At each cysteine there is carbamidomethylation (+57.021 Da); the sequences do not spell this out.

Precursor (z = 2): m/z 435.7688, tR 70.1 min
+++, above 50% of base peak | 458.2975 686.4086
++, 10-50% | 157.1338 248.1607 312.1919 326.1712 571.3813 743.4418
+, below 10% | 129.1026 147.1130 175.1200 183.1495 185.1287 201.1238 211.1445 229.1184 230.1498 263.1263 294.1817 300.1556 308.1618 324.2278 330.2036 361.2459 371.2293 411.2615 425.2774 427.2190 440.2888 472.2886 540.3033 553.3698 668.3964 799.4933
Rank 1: ALDLPITK, 0.98
Modified residues: none
Molecular formula: C40H71N9O12
Monoisotopic mass: 869.5222 Da
Backbone bonds with an ion: 7 of 7
Measured neutral mass: 869.523 Da
Residues the ladder does not order: none
Annotation:
- y1-H2O, 129.1026
- y1, 147.1130
- a2, 157.1338
- internal LP-CO, 183.1495
- b2, 185.1287
- internal LD-CO, 201.1238
- internal LP, 211.1445
- internal LD, 229.1184
- y2-H2O, 230.1498
- y2, 248.1607
- internal PIT-H2O, 294.1817
- b3, 300.1556
- internal PIT, 312.1919
- internal LPI, 324.2278
- internal DLP, 326.1712
- y3, 361.2459
- internal LPIT, 425.2774
- y4-H2O, 440.2888
- y4, 458.2975
- y5-H2O, 553.3698
- y5, 571.3813
- y6-H2O, 668.3964
- y6, 686.4086
- y7, 799.4933

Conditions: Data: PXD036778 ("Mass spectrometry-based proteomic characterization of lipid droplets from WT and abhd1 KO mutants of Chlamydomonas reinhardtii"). Sample species: Chlamydomonas reinhardtii. Recorded for this sample: material: isolated lipid droplets; treatment: nitrogen starvation; genotype: wild type. Proteins were digested with trypsin. The experiment used Q Exactive HF as its mass spectrometer.